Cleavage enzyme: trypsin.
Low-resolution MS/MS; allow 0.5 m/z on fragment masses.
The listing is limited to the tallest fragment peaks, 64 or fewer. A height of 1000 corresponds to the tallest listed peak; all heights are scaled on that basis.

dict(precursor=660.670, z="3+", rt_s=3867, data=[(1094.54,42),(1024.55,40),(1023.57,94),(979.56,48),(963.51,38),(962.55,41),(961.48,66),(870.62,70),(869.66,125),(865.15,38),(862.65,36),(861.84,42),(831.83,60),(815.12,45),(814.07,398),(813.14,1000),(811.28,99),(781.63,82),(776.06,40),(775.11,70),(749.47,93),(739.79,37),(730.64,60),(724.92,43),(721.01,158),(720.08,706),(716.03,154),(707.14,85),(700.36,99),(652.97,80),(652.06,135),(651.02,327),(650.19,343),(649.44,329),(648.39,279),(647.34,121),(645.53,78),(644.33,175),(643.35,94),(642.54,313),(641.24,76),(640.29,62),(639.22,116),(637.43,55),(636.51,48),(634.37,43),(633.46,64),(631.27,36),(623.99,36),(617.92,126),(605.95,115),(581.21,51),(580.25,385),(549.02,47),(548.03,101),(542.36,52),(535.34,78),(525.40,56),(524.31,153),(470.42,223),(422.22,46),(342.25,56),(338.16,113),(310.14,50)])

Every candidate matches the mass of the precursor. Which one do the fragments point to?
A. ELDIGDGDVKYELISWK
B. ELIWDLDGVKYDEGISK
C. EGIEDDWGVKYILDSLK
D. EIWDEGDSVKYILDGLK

The answer is B.

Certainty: 99%
Peak annotations: b3-H2O at 338.16 | y8(2+) at 470.42 | b4-H2O at 524.31 | b4-H2O+i at 525.40 | b4 at 542.36 | y15(3+) at 580.25 | y11(2+) at 605.95 | y16(3+) at 617.92 | y6-NH3 at 631.27 | b5-H2O at 639.22 | b5-H2O+i at 640.29 | y6 at 648.39 | y13(2+) at 720.08 | y7 at 811.28 | y14(2+) at 813.14 | y15(2+) at 869.66 | b9-H2O at 1023.57 | b9-H2O+i at 1024.55